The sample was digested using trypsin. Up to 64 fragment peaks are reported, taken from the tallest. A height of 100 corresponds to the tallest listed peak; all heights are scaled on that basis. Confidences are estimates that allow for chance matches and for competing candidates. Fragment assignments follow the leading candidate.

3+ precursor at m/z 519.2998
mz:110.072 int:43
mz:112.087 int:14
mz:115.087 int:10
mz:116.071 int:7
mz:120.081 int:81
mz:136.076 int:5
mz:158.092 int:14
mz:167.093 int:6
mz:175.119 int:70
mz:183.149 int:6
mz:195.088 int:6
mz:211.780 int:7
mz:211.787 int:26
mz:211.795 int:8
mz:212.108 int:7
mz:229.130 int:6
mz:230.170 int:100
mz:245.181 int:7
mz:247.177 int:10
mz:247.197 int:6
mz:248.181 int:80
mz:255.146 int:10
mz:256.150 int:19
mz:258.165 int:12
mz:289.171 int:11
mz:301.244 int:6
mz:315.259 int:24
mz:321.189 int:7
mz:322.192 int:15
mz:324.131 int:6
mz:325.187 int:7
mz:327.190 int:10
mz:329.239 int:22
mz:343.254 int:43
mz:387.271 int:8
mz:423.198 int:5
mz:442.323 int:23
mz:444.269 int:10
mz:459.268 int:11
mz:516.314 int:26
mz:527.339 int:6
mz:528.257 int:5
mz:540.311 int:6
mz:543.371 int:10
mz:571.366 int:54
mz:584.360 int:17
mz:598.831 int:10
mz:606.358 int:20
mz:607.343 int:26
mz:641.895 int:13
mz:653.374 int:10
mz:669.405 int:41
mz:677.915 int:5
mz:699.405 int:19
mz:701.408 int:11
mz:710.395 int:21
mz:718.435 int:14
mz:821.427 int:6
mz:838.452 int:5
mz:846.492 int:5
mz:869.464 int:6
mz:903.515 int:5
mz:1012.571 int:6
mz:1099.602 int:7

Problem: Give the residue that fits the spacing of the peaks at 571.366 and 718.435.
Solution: Between the peaks lies a gap of 147.069, matching phenylalanine (F), for which the residue mass is 147.068.

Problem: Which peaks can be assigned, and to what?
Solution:
  110.072 imm(H)
  112.087 imm(R-NH3)
  120.081 imm(F)
  158.092 y1-NH3
  175.119 y1
  230.170 whole tag
  301.244 a1
  324.131 GHE internal
  327.190 y5++
  329.239 b1
  387.271 y3
  423.198 GHEV internal
  442.323 b2
  516.314 y4
  543.371 a3
  571.366 b3
  653.374 y5
  710.395 y6
  718.435 b4
  821.427 y7-NH3
  838.452 y7
  846.492 b5
  903.515 b6

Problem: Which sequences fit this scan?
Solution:
* (+229.16)-VLEFQGHEVLR | 99%

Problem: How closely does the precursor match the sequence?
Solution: The error is +3.5 ppm, given a calculated m/z of 519.2980.

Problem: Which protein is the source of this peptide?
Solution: Arginine--tRNA ligase (argS, Q8KPU9), residues 149 to 159 (shared; other genes: 1).

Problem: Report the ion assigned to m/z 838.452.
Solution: You are looking at y7 at m/z 838.452, which corresponds to the last 7 residues (QGHEVLR), charge 1+.